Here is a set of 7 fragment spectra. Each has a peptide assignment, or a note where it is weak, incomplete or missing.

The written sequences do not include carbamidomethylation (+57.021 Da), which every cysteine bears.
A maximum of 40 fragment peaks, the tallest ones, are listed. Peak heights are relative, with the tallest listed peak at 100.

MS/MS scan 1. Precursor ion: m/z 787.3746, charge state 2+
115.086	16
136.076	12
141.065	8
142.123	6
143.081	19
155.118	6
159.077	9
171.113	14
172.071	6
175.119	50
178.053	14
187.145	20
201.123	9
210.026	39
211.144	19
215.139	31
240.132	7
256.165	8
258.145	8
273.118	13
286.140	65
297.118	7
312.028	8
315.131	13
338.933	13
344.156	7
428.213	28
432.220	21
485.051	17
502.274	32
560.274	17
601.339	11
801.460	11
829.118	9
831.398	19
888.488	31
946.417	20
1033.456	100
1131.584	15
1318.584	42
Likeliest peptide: AAIGDISDDNAVQER (prob. 99%)
PTMs: none; Elemental formula: C63H104N20O27; Residues whose order the peaks leave open: G4-D5, D9-V12, Q13-E14
Matched peaks: 115.086 -> a2, 143.081 -> b2, 171.113 -> int. IG, 175.119 -> y1, 201.123 -> int. IS, 256.165 -> b3, 286.140 -> int. IGD, 428.213 -> b5, 432.220 -> y3, 831.398 -> y7, 946.417 -> y8, 1033.456 -> y9, 1318.584 -> y12

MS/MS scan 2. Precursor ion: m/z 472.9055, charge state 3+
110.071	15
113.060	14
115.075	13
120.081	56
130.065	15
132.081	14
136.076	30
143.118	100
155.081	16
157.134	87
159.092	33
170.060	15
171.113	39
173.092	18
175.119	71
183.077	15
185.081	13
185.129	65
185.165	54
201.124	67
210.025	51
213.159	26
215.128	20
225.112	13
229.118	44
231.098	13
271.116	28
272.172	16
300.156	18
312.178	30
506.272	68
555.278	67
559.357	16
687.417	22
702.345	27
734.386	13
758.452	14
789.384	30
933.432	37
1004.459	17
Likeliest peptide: LAVEAGSSFGWHR (prob. 99%)
PTMs: none; Elemental formula: C64H93N19O18; From protein: Transketolase (Synpcc7942_0538, Q31QU9); Residues whose order the peaks leave open: L1-A2, V3-A5, G6-S7, G10-W11
Matched peaks: 110.071 -> imm. H, 120.081 -> imm. F, 143.118 -> int. AV-CO, 157.134 -> a2, 159.092 -> imm. W, 171.113 -> int. AV, 175.119 -> y1, 185.129 -> b2, 201.124 -> int. VE-CO, 229.118 -> int. VE, 300.156 -> int. AVE, 312.178 -> y2, 555.278 -> y4, 702.345 -> y5, 789.384 -> y6, 933.432 -> y8

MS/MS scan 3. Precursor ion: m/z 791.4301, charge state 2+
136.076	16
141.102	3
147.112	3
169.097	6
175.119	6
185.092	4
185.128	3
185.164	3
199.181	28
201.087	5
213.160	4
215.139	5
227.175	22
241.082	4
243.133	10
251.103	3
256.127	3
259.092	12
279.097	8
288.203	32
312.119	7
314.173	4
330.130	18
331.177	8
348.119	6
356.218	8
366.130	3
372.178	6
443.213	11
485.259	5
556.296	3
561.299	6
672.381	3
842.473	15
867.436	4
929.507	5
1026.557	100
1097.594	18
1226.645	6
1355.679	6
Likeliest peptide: LLEEAPSPALSADLR (prob. 99%)
PTMs: none; Elemental formula: C69H116N18O24; From protein: Biotin carboxylase (accC, Q54755); Residues whose order the peaks leave open: P8-L10, S11-D13
Matched peaks: 141.102 -> int. AP-CO, 169.097 -> int. AP, 175.119 -> y1, 185.092 -> int. PS, 185.128 -> int. AL, 199.181 -> a2, 201.087 -> int. EA, 215.139 -> int. LE-CO, 227.175 -> b2, 241.082 -> int. EE-H2O, 243.133 -> int. LE, 256.127 -> int. APS, 259.092 -> int. EE, 288.203 -> y2, 312.119 -> int. EEA-H2O, 330.130 -> int. EEA, 356.218 -> b3, 372.178 -> int. LEE, 443.213 -> int. LEEA, 485.259 -> b4, 556.296 -> b5, 561.299 -> y5, 842.473 -> y8, 929.507 -> y9, 1026.557 -> y10, 1097.594 -> y11, 1226.645 -> y12, 1355.679 -> y13

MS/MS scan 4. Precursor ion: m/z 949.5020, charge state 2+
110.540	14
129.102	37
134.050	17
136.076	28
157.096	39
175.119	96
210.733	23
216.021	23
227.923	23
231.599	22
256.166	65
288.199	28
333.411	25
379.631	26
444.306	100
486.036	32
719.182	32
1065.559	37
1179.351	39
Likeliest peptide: GVVATLTPEEVNEDRLR (prob. 90%)
PTMs: none; Elemental formula: C80H136N24O29; From protein: Band 7 protein (SEA0026, Q54705); Residues whose order the peaks leave open: G1-V2, A4-D14
Matched peaks: 129.102 -> a2, 157.096 -> b2, 175.119 -> y1, 256.166 -> b3, 288.199 -> y2, 444.306 -> y3

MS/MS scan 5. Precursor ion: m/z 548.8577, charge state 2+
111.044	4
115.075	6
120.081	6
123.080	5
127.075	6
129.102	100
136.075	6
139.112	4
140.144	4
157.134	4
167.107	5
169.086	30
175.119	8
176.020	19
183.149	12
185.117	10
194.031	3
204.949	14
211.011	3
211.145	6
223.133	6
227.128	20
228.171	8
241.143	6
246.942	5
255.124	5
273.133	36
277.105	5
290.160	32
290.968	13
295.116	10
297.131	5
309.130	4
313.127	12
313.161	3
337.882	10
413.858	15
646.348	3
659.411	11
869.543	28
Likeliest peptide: VKPLSLAQLK (prob. 60%); alternatively other (prob. 40%)
Matched peaks: 129.102 -> y1-H2O, 211.145 -> b2-NH3, 228.171 -> b2, 659.411 -> y6, 869.543 -> y8

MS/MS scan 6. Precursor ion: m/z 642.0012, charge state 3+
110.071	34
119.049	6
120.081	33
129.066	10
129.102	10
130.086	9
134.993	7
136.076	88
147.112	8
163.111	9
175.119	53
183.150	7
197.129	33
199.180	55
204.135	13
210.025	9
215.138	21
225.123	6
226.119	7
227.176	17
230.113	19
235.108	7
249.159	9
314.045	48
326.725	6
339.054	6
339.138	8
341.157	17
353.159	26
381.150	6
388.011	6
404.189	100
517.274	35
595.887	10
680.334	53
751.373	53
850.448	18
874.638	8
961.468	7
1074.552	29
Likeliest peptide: LLQDHPQLEVAYLGGDR (prob. 90%)
PTMs: none; Elemental formula: C85H134N24O27; From protein: N-acetyl-gamma-glutamyl-phosphate reductase (argC, Q31NA6); Residues whose order the peaks leave open: Q3-E9, G14-D16
Matched peaks: 110.071 -> imm. H, 136.076 -> imm. Y, 175.119 -> y1, 199.180 -> a2, 226.119 -> int. PQ, 227.176 -> b2, 235.108 -> int. AY, 381.150 -> int. QDH, 404.189 -> y4, 517.274 -> y5, 680.334 -> y6, 751.373 -> y7, 850.448 -> y8, 961.468 -> y9-H2O, 1074.552 -> b9

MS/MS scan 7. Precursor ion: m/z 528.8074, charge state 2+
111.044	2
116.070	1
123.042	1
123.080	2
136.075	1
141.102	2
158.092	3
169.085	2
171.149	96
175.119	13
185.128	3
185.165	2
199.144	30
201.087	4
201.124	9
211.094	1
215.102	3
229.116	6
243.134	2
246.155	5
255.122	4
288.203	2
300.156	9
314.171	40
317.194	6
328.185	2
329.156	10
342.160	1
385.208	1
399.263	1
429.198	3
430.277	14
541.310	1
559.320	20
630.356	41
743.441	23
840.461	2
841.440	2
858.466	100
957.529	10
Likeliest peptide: VVDLAELAAR (prob. 99%)
PTMs: none; Elemental formula: C46H81N13O15; Residues whose order the peaks leave open: none
Matched peaks: 158.092 -> y1-NH3, 171.149 -> a2, 175.119 -> y1, 185.128 -> int. LA, 199.144 -> b2, 201.087 -> int. AE, 201.124 -> int. DL-CO, 215.102 -> int. VD, 229.116 -> int. DL, 243.134 -> int. EL, 246.155 -> y2, 300.156 -> int. DLA, 314.171 -> b3, 317.194 -> y3, 328.185 -> int. VDL, 385.208 -> int. AELA, 429.198 -> int. DLAE, 430.277 -> y4, 541.310 -> y5-H2O, 559.320 -> y5, 630.356 -> y6, 743.441 -> y7, 840.461 -> y8-H2O, 841.440 -> y8-NH3, 858.466 -> y8, 957.529 -> y9

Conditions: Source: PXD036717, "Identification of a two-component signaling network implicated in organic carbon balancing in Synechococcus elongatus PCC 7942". The biological source of the sample is Synechococcus elongatus PCC 7942 = FACHB-805. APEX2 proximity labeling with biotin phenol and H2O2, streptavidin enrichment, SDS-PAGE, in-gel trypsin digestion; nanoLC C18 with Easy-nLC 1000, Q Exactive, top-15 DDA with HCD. Cleavage enzyme: trypsin. The data come from Q Exactive. Peaks come from MaxQuant's processed lists, in which most multiply charged fragments are given as 1+.